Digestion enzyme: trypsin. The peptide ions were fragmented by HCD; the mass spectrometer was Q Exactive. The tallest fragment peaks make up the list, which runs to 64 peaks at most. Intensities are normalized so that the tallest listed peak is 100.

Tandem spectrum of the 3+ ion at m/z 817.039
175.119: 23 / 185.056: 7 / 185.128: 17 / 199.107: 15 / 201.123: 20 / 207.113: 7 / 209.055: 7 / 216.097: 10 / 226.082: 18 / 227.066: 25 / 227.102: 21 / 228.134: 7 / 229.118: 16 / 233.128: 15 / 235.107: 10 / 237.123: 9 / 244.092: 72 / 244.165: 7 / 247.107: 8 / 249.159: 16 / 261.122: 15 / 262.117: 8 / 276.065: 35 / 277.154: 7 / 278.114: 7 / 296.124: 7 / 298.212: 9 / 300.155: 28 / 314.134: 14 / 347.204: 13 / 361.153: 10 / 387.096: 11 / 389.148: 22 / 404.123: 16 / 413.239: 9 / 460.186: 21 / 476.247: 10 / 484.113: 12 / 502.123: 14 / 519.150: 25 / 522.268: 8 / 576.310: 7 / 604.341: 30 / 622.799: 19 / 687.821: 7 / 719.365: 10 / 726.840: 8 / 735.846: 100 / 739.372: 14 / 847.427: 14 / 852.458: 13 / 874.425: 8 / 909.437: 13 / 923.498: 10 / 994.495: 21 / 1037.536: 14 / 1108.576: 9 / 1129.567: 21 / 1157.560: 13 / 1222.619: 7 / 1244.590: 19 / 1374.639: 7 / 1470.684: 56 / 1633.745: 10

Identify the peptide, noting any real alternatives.
- DQC[Carbamidomethyl]DIALYPESYFQDKETAR, firm, 99%

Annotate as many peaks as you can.
175.119: y(1)
347.204: y(3)
476.247: y(4)
604.341: y(5)
719.365: y(6)
847.427: y(7)
994.495: y(8)
1157.560: y(9)
1244.590: y(10)
622.799: y(10)²⁺
1470.684: y(12)
735.846: y(12)²⁺
1633.745: y(13)
909.437: y(15)²⁺
244.092: b(2)
404.123: b(3)
519.150: b(4)
726.840: y(12)-H2O²⁺
226.082: b(2)-H2O
227.066: b(2)-NH3
387.096: b(3)-NH3
502.123: b(4)-NH3
216.097: a(2)
185.128: int. IA
199.107: int. PE-CO
201.123: int. DI-CO
227.102: int. PE
229.118: int. DI
233.128: int. YP-CO
249.159: int. LY-CO
261.122: int. YP
276.065: int. C[Carbamidomethyl]D
277.154: int. LY
296.124: int. PES-H2O
298.212: int. IAL
300.155: int. DIA
314.134: int. PES
389.148: int. C[Carbamidomethyl]DI
413.239: int. DIAL
460.186: int. C[Carbamidomethyl]DIA